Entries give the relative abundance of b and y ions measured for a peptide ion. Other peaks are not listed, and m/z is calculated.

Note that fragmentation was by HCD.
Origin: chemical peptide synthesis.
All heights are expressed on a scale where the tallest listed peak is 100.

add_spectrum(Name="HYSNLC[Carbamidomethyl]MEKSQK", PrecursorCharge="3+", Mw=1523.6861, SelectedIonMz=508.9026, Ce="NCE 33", x=[147.113, 245.653, 251.606, 275.171, 301.130, 308.148, 362.203, 375.694, 388.162, 455.710, 490.298, 502.204, 512.252, 569.273, 612.789, 615.289, 619.341, 625.768, 689.798, 694.321, 750.381, 775.319, 906.360, 910.412, 1023.496, 1035.402, 1137.539], height=[26, 4, 2, 6, 56, 13, 35, 7, 14, 16, 27, 100, 9, 7, 25, 82, 38, 5, 3, 24, 61, 23, 6, 35, 5, 9, 1], label=["y1", "y4++", "b4++", "y2", "b2", "b5++", "y3", "y6++", "b3", "y7++", "y4", "b4", "y8++", "y9++", "y10++", "b5", "y5", "b10++", "b11++", "y11++", "y6", "b6", "b7", "y7", "y8", "b8", "y9"])

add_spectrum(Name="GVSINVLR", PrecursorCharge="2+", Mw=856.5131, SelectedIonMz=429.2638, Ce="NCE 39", x=[157.097, 175.119, 244.129, 288.203, 387.271, 501.314, 614.398, 683.409, 701.430], height=[33, 52, 8, 14, 14, 88, 21, 3, 100], label=["b2", "y1", "b3", "y2", "y3", "y4", "y5", "b7", "y6"])

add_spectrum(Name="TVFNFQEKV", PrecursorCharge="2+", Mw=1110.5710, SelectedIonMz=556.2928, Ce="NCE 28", x=[118.086, 201.123, 246.181, 348.192, 375.224, 456.235, 462.235, 503.282, 505.769, 609.303, 650.351, 764.394, 911.462, 1010.531], height=[2, 42, 6, 3, 4, 7, 1, 5, 1, 1, 13, 19, 100, 2], label=["y1", "b2", "y2", "b3", "y3", "y7++", "b4", "y4", "y8++", "b5", "y5", "y6", "y7", "y8"])